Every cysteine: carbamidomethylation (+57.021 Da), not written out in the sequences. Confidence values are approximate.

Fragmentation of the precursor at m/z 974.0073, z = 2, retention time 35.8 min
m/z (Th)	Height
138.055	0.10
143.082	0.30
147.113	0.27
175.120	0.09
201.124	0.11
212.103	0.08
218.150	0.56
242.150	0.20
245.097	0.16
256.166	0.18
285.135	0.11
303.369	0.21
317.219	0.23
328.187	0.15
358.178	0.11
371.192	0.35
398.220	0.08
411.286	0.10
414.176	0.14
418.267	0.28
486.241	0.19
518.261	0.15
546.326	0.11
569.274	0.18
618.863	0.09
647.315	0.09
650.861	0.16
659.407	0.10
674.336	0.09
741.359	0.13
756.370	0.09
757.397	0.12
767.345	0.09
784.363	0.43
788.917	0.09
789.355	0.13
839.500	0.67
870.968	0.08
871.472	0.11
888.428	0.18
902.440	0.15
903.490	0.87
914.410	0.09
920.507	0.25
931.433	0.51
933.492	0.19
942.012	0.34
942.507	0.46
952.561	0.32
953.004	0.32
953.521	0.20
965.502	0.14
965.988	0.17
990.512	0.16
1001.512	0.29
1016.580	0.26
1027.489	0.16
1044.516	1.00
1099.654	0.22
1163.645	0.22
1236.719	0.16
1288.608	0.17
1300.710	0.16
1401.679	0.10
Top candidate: [Carbamyl]-VLDFEHFLPM[Oxidation]LQTVAK
Chance of being right: 85%
Not ruled out: [Carbamyl]-VLDFEHFLP[Oxidation]MLQTVAK 5%
These differ only in where the modification sits.
Mods: carbamylation on the N-terminus and oxidation on M10
Monoisotopic mass: 1945.9972 Da
Backbone bonds with an ion: 14 of 15
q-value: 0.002
Protein match: Myosin light polypeptide 6 (MYL6, P60660)
Protein's organism: Homo sapiens
Precursor neutral mass: 1946.000 Da
Fragment assignments for the leading candidate: b8 (1044.516), y8 (903.490), y8-CH4SO (839.500), y2 (218.150), b7 (931.433), precursor-CH4SO 2+ iso1 (942.507), b6 (784.363), b3 (371.192), precursor-CH4SO 2+ (942.012), b1 (143.082), y4 (418.267), y1 (147.113), y9 (1016.580), y3 (317.219), y10 (1163.645), y10-CH4SO (1099.654), int LQ (242.150), int PM[Oxidation]LQ (486.241), b2 (256.166), b10 (1288.608), y11 (1300.710), y11 2+ (650.861), y11-CH4SO (1236.719), int PM[Oxidation] (245.097), b4 (518.261), int FEH (414.176), precursor-NH3 2+ (965.502), y5 (546.326), int HF (285.135), y2-NH3 (201.124), int LPM[Oxidation] (358.178), y6 (659.407), b11 (1401.679), y11-CH4SO 2+ (618.863), y13 2+ (788.917), b12-H2O 2+ (756.370), int HFL (398.220)

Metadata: The sample was sourced from Homo sapiens. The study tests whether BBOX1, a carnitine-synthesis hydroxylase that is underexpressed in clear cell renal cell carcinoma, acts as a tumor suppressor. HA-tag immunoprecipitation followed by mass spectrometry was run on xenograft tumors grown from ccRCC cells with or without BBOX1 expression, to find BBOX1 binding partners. Conditions of this sample: material: cell-derived xenograft tumor; extract: HA-agarose immunoprecipitate, tryptic digest. For digestion, trypsin was used. Fragmentation was carried out by HCD, with Q Exactive HF as the instrument.